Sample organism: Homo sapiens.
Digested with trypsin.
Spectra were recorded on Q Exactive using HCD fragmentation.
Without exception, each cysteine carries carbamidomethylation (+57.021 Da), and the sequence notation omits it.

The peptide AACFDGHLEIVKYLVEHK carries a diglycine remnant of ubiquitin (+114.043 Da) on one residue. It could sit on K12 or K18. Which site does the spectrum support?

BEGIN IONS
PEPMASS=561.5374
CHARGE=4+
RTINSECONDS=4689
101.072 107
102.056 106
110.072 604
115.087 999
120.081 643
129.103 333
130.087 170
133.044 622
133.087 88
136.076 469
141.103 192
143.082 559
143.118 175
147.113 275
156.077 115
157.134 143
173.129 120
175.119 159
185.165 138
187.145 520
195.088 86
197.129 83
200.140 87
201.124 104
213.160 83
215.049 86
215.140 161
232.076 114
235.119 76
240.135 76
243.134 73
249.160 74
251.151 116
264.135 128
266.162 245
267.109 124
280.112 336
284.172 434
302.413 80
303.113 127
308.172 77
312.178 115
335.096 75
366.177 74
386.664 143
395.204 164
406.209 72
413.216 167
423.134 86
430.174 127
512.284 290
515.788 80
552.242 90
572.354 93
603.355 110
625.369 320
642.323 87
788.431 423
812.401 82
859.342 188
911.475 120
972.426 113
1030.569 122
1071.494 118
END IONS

Answer: K12 (AACFDGHLEIVK(+114.04)YLVEHK). The signal assigned to y(2) at 284.172, y(5) at 625.369 and y(6) at 788.431 is compatible with K12 and not with K18.

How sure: 99%
Ion assignments: y(1) at 147.11, y(2) at 284.17, y(3) at 413.22, y(4) at 512.28, y(5) at 625.37, y(6) at 788.43, y(7) at 1030.57, y(7)++ at 515.79, b(2) at 143.08, b(3) at 303.11, y(1)-H2O at 129.10, y(1)-NH3 at 130.09, y(2)-H2O at 266.16, y(3)-H2O at 395.20, a(2) at 115.09, internal IV-CO at 185.17, internal GH at 195.09, internal IV at 213.16, internal LE-CO at 215.14, internal AC at 232.08, internal LE at 243.13, internal HL at 251.15, internal EH at 267.11, internal GHL at 308.17, internal VEH at 366.18, internal K(+114.04)Y at 406.21, internal CFD at 423.13, imm(E) at 102.06, imm(H) at 110.07, imm(F) at 120.08, imm(C(cam)) at 133.04, imm(Y) at 136.08